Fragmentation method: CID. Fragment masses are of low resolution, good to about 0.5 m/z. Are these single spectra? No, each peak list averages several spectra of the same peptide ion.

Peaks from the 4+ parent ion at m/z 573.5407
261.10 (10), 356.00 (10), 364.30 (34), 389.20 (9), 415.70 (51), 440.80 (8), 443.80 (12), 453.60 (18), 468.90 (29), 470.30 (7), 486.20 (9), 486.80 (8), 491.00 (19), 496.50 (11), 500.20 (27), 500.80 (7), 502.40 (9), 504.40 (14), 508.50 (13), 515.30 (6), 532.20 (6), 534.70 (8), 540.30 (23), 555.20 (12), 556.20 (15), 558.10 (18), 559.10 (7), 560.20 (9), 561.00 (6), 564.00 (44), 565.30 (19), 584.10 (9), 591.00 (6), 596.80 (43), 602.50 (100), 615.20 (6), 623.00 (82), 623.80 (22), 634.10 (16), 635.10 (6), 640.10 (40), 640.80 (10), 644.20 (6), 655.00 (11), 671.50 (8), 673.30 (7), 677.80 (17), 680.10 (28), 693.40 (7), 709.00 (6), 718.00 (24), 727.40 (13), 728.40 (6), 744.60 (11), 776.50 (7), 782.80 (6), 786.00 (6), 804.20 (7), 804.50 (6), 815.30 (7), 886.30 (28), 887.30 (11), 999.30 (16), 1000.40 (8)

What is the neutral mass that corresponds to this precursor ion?
Mass (neutral) 2290.134 Da, computed as (m/z − 1.00728) × 4.

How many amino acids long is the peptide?
It has 19 residues.

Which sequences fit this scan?
EMLLDAMENPEKYPQLTIR, 0.99

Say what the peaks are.
389.20 is y3+, 502.40 is y4+, 727.40 is y6+, 364.30 is y6++, 623.00 is y10++, 415.70 is y10+++, 680.10 is y11++, 744.60 is y12++, 640.10 is y16+++, 677.80 is y17+++, 261.10 is b2+, 673.30 is b6+, 804.20 is b7+, 782.80 is b13++, 515.30 is b9-H2O++, 564.00 is y14+++ or b10-H2O++, 602.50 is y15+++ or b5+, 728.40 is y6+ M+1

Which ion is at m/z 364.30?
Assignment for m/z 364.30: y6++, i.e. the last 6 residues (PQLTIR), charge 2+.